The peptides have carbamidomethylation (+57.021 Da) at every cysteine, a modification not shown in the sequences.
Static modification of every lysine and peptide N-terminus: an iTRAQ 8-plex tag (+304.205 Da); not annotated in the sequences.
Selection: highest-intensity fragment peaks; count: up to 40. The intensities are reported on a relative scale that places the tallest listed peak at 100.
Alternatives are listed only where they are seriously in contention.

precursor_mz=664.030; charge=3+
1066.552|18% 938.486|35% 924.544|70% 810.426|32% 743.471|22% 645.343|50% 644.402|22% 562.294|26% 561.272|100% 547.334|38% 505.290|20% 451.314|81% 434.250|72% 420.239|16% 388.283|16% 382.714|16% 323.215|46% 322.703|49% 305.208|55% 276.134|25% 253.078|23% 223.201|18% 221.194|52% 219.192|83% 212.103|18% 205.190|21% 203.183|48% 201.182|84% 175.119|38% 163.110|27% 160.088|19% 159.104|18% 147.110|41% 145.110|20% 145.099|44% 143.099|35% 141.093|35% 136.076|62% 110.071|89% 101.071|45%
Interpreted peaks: 924.544 [y5] | 434.250 [b1] | 505.290 [b2] | 810.426 [b5] | 938.486 [b6] | 1066.552 [b7] | 645.343 [b4-H2O] | 644.402 [PNK internal] | 743.471 [PNKV internal] | 101.071 [immonium Q] | 136.076 [immonium Y]
Leading candidate: EAGTFQQPNKVY
Match confidence: 60%
Not ruled out: -

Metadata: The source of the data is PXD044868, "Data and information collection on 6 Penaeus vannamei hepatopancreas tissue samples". This one is from Penaeus vannamei. Sample conditions: material: hepatopancreas; treatment: white spot syndrome virus infection; time: 12 h post infection. The protease here was trypsin. The instrument in this experiment was Q Exactive HF.